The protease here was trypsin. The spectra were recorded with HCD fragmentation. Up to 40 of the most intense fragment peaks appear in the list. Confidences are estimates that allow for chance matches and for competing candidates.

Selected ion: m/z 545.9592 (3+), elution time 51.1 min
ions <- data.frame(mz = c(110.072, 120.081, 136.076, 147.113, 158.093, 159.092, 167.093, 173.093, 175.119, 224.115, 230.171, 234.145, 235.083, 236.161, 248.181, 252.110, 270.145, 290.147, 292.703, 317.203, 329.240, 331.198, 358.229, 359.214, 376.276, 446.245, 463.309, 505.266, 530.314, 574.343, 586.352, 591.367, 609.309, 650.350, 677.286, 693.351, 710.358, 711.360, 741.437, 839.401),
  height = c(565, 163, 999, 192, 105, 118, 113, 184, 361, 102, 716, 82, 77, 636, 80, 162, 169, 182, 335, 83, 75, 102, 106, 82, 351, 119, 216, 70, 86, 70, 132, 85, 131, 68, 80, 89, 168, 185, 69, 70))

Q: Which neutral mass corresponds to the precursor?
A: First m/z − 1.00728, then × 3: 1634.856 Da.

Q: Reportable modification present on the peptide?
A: Yes, record a TMT 6/10/11-plex tag on the N-terminus and a TMT 6/10/11-plex tag on K10.

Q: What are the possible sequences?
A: (+229.16)-ESYTYTAQSK(+229.16) (near certain, 99%)

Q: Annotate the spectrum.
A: 136.08 (imm(Y)), 230.17 (cleaved tag), 359.21 (b1+), 376.28 (y1+), 446.25 (b2+), 463.31 (y2+), 574.34 (y3-NH3+), 591.37 (y3+), 609.31 (b3+), 710.36 (b4+)

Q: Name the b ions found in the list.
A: b1, b2, b3 and b4.